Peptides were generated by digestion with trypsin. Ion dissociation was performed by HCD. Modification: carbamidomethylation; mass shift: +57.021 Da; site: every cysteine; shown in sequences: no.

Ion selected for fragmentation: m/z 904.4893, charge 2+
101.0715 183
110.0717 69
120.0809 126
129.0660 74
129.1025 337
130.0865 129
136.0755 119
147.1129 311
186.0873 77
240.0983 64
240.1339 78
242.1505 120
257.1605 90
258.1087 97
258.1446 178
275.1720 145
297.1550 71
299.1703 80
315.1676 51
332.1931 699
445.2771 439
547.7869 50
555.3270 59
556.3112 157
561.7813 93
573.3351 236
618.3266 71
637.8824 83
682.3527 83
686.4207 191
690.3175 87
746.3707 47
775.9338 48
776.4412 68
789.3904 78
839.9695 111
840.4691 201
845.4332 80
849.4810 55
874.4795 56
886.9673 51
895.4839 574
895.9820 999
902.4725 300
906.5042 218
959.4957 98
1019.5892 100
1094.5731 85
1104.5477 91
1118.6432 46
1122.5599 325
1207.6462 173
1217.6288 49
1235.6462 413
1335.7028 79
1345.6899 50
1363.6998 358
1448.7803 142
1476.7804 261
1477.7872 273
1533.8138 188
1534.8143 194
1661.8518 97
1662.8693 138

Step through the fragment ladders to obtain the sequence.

The precursor appears at m/z 904.4893 with charge 2+; its neutral mass is 1806.964 Da.

y ions read from the C-terminal end; the starting point is water plus a proton (19.018):
y1 147.1129: +128.0951 = K
y2 275.1720: +128.0591 = Q
y3 332.1931: +57.0211 = G
y4 445.2771: +113.0840 = L/I
y5 573.3351: +128.0580 = Q
y6 686.4207: +113.0856 = L/I
y7 849.4810: +163.0603 = Y
y8 906.5042: +57.0232 = G
y9 1019.5892: +113.0850 = L/I
MH+ exceeds the last y ion by 788.38, corresponding to an unread stretch

b series | from N-terminus | start H+ (1.007):
b2 258.1087: +257.1014 = possibly A + W, or C(+57.02) + P, or E + Q
b? 690.3175: +432.2088 = an unread stretch
b? 789.3904: +99.0729 = V
b? 902.4725: +113.0821 = L/I
b? 959.4957: +57.0232 = G
b? 1122.5599: +163.0642 = Y
b? 1235.6462: +113.0863 = L/I
b? 1363.6998: +128.0536 = Q
b? 1476.7804: +113.0806 = L/I
b? 1533.8138: +57.0334 = G
Final b -> MH+ less water: 256.15 = possibly K + Q

Sequence with mass gaps: [257.1014][432.2088]VLGYLQLGQK. I and L are not distinguished.

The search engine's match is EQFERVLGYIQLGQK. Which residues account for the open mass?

EQ weighs 257.101, for the gap of 257.1014.
FER weighs 432.212, for the gap of 432.2088.
Its calculated mass is 1806.963 Da, and the precursor gives 1806.964.

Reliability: firm
Fragment ions: 101.07 (imm Q); 120.08 (imm F); 129.10 (y1-H2O); 130.09 (y1-NH3); 136.08 (imm Y); 147.11 (y1); 186.09 (internal-GQ); 240.10 (b2-H2O); 242.15 (internal-IQ); 257.16 (y2-H2O); 258.11 (b2); 258.14 (y2-NH3); 275.17 (y2); 299.17 (internal-QLG); 315.17 (y3-NH3); 332.19 (y3); 445.28 (y4); 556.31 (y5-NH3); 561.78 (b9^2); 573.34 (y5); 618.33 (b10^2); 637.88 (y11^2); 682.35 (b11^2); 686.42 (y6); 690.32 (b5); 775.93 (y13^2); 776.44 (y13^2 iso1); 789.39 (b6); 839.97 (y14^2); 840.47 (y14^2 iso1); 849.48 (y7); 874.48 (a7); 895.48 (prec-H2O^2); 895.98 (prec-NH3^2); 902.47 (b7); 906.50 (y8); 959.50 (b8); 1019.59 (y9); 1104.55 (b9-H2O); 1122.56 (b9); 1207.65 (a10); 1217.63 (b10-H2O); 1235.65 (b10); 1335.70 (a11); 1345.69 (b11-H2O); 1363.70 (b11); 1476.78 (b12); 1477.79 (b12 iso1); 1533.81 (b13); 1534.81 (b13 iso1); 1661.85 (b14); 1662.87 (b14 iso1)